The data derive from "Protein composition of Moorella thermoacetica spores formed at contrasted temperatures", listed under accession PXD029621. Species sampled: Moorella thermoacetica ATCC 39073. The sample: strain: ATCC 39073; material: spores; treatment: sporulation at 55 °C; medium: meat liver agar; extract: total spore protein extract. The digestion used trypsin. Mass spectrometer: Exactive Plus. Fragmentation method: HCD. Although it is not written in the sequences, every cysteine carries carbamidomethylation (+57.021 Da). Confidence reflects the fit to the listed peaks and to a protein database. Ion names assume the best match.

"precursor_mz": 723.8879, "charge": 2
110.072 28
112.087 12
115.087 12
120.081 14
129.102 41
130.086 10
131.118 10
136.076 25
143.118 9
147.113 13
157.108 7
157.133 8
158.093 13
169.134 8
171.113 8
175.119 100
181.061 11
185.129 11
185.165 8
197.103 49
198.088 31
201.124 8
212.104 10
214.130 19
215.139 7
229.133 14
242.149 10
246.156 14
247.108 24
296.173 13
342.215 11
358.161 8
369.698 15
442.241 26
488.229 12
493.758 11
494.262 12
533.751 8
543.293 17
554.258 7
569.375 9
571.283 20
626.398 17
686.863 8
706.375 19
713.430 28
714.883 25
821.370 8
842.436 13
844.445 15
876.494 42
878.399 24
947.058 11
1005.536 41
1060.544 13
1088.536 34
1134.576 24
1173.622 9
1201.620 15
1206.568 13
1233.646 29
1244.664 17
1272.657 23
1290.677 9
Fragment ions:
175.119  y1 +R
246.156  y2 +A
569.375  y5 +PLL
626.398  y6 +G
713.430  y7 +S
876.494  y8 +Y
1005.536  y9 +E
1134.576  y10 +E
1233.646  y11 +V
214.130  b2 +GR
442.241  b4 +VE
571.283  b5 +E
878.399  b8 +YSG
488.229  b9++ +P
1088.536  b10 +L
1201.620  b11 +L
1272.657  b12 +A
157.108  y1-H2O
158.093  y1-NH3
342.215  y3-NH3
494.262  y9-H2O++
686.863  y12-NH3++
197.103  b2-NH3
296.173  b3-NH3
554.258  b5-NH3
1060.544  a10
1173.622  a11
1244.664  a12
714.883  p-H2O++
157.133  int LA-CO
185.129  int LA
358.161  int VEE
112.087  Imm-R-NH3
136.076  Imm-Y
Candidate: GRVEEYSGPLLAR 0.99
Mods: none | Monoisotopic mass: 1445.7627 Da | Intensity explained: 63% | Stretches of unproven order: G1-R2